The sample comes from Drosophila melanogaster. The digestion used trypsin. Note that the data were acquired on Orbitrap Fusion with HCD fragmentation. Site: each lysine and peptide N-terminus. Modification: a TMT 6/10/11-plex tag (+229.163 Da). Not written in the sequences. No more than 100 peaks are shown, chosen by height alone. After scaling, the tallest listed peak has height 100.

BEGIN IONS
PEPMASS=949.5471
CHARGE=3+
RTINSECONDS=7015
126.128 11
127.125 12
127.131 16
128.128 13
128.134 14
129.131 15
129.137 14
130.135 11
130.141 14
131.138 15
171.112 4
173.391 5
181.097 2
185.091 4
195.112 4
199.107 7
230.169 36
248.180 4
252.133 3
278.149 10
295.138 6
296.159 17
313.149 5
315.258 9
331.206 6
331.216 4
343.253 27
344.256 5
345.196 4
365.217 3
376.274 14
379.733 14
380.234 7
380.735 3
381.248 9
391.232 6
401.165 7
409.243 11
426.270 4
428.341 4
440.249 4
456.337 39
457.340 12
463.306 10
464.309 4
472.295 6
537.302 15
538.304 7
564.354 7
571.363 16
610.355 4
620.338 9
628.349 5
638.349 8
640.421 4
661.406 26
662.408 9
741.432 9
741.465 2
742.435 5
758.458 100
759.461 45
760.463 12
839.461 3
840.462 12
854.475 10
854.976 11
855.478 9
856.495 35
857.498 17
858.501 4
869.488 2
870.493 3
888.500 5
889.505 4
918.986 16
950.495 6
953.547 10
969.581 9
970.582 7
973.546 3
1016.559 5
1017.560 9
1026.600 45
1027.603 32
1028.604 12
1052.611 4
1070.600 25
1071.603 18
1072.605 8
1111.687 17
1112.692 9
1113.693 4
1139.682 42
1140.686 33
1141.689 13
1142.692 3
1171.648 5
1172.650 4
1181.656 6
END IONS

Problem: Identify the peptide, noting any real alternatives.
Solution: ILPSTDIGLPPTIQTPSQPPTSK
Confidence in the match: 99%

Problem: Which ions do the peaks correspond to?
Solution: 126.128 -> reporter, 127.125 -> reporter, 127.131 -> reporter, 128.128 -> reporter, 128.134 -> reporter, 129.131 -> reporter, 129.137 -> reporter, 130.135 -> reporter, 130.141 -> reporter, 131.138 -> reporter, 171.112 -> int IG, 181.097 -> int PT-H2O, 185.091 -> int PS, 195.112 -> int PP, 199.107 -> int PT, 230.169 -> whole tag, 278.149 -> int PPT-H2O, 295.138 -> int PSQ-H2O, 296.159 -> int PPT, 313.149 -> int PSQ, 315.258 -> a1, 331.206 -> y4 2+, 343.253 -> b1, 344.256 -> b1 isotope, 365.217 -> int GLPP, 376.274 -> y1, 379.733 -> y5 2+, 380.234 -> y5 2+ isotope, 380.735 -> y5 2+ 2nd isotope, 381.248 -> int IGLP, 401.165 -> int PSTD, 409.243 -> int LPPT, 428.341 -> a2, 440.249 -> int PTIQ, 456.337 -> b2, 457.340 -> b2 isotope, 463.306 -> y2, 464.309 -> y2 isotope, 537.302 -> int PPTIQ, 538.304 -> int PPTIQ isotope, 564.354 -> y3, 638.349 -> int PPTIQT, 640.421 -> b4, 661.406 -> y4, 662.408 -> y4 isotope, 741.432 -> y5-NH3, 741.465 -> b5, 742.435 -> y5-NH3 isotope, 758.458 -> y5, 759.461 -> y5 isotope, 760.463 -> y5 2nd isotope, 854.475 -> y14 2+, 854.976 -> y14 2+ isotope, 855.478 -> y14 2+ 2nd isotope, 856.495 -> b6, 857.498 -> b6 isotope, 858.501 -> b6 2nd isotope, 869.488 -> y6-NH3, 969.581 -> b7, 970.582 -> b7 isotope, 973.546 -> y7, 1026.600 -> b8, 1027.603 -> b8 isotope, 1028.604 -> b8 2nd isotope, 1070.600 -> y8, 1071.603 -> y8 isotope, 1072.605 -> y8 2nd isotope, 1111.687 -> a9, 1112.692 -> a9 isotope, 1113.693 -> a9 2nd isotope, 1139.682 -> b9, 1140.686 -> b9 isotope, 1141.689 -> b9 2nd isotope, 1142.692 -> b9 3rd isotope, 1171.648 -> y9, 1172.650 -> y9 isotope

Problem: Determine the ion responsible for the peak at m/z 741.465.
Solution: m/z 741.465 represents b5, namely the first 5 residues (ILPST), charge 1+.

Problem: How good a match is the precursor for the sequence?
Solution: The deviation from the calculated m/z of 949.5475 is -0.4 ppm.